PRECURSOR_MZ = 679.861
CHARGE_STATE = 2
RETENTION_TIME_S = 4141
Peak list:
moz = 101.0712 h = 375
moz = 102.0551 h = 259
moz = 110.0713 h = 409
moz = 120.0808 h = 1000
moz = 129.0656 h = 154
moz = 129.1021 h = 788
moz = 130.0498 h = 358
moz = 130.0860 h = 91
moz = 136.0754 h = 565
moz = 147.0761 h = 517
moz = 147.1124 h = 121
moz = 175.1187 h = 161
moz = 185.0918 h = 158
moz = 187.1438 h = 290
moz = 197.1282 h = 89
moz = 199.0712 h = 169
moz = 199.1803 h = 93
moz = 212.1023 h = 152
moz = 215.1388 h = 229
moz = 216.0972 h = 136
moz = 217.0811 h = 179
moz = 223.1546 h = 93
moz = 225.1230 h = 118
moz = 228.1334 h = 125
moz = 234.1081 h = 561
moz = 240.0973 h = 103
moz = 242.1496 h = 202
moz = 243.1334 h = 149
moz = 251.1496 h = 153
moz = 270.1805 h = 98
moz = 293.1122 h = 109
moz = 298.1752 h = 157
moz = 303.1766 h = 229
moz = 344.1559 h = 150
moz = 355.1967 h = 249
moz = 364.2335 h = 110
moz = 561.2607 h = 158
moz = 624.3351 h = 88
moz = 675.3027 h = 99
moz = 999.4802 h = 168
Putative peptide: TLQGLEIELQSQ, 0.40 / TIQGLEIELQSQ, 0.40
I/L variants: identical fragment masses.
Observed mass: 1357.707 Da
Identified fragments for the first candidate: immonium Q = 101.0712 | immonium E = 102.0551 | y1-18 = 129.0656 | y1-17 = 130.0498 | y1 = 147.0761 | a2 = 187.1438 | b2-18 = 197.1282 | b2 = 215.1388 | y2-18 = 216.0972 | y2-17 = 217.0811 | y2 = 234.1081 | y3-18 = 344.1559 | b6-18 = 624.3351 | y9-17 = 999.4802

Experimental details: Source species: Mus musculus. Sample conditions: strain: Fh1fl/fl cell line; material: cells; genotype: wild type (Fh1 floxed); time: 48 hours culture; extract: RIME immunoprecipitation, on-bead tryptic digest. For digestion, trypsin was used. Measured on Q Exactive HF (HCD).